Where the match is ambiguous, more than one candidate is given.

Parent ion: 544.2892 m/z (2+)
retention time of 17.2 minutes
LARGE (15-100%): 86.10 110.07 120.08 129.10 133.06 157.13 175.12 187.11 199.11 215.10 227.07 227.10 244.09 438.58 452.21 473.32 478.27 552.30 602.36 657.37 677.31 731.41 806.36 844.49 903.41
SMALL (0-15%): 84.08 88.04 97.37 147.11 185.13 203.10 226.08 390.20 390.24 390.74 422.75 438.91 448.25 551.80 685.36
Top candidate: DQLEEGIKR, 99%
Modified residues: none; Calculated monoisotopic mass: 1086.5669 Da; Mass error: -2.8 ppm; Matched intensity: 36%; Backbone bonds with an ion: 5 of 8; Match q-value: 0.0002; Species: Paracoccus denitrificans
Peak identities:
84.08 → immonium K-NH3
86.10 → immonium L/I
88.04 → a1
175.12 → y1
226.08 → b2-H2O
227.07 → b2-NH3
244.09 → b2
422.75 → y7 2+
473.32 → y4
478.27 → y8-NH3 2+
602.36 → y5
731.41 → y6
844.49 → y7

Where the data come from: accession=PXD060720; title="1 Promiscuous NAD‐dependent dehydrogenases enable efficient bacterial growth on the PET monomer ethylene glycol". The sample originates from Paracoccus denitrificans SD1. The proteins underwent trypsin digestion. Fragment spectra were generated by HCD and measured on Orbitrap Exploris 480.